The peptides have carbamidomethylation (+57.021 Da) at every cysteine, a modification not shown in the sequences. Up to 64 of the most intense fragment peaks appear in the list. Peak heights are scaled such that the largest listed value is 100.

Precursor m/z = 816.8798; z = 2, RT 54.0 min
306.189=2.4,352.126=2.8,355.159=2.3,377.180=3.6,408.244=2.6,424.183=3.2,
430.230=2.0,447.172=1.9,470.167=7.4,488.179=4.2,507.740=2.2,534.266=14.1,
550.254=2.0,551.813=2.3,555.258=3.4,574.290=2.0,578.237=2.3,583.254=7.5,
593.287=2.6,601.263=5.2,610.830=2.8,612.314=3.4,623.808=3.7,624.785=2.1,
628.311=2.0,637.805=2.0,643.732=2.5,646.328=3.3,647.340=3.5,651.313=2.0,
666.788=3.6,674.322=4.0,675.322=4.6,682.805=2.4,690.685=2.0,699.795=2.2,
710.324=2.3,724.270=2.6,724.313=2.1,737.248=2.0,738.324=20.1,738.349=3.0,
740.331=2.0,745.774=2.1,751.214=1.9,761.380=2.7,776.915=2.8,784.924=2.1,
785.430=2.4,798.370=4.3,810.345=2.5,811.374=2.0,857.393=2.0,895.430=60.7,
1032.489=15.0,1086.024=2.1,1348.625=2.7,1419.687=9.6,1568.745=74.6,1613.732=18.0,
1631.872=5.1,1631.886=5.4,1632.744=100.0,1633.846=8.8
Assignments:
y4	534.266
y6	798.370
y7	895.430
y8	1032.489
y10²⁺	623.808
b4	488.179
b5	601.263
b6	738.324
y8-H2O²⁺	507.740
b4-CH4SO	424.183
b4-H2O	470.167
b5-H2O	583.254
b6-CH4SO	674.322
a6	710.324
prec	1632.744
Sequence: [Gln->pyro-Glu]-QQM[Oxidation]TLHPYTPFDR
Est. probability: 99%
Molecular formula: C73H105N19O22S
Backbone bonds with an ion: 6 of 12
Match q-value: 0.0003
Protein match: Venom factor isoform X1 (LOC106592053, A0ABM3DZ83)
Position in protein: 476-488
Neutral mass: 1631.745 Da

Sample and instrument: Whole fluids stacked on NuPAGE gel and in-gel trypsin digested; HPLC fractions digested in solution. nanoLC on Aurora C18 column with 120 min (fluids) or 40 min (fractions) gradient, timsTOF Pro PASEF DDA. Enzymatic digestion was performed using trypsin. The instrument was timsTOF Pro.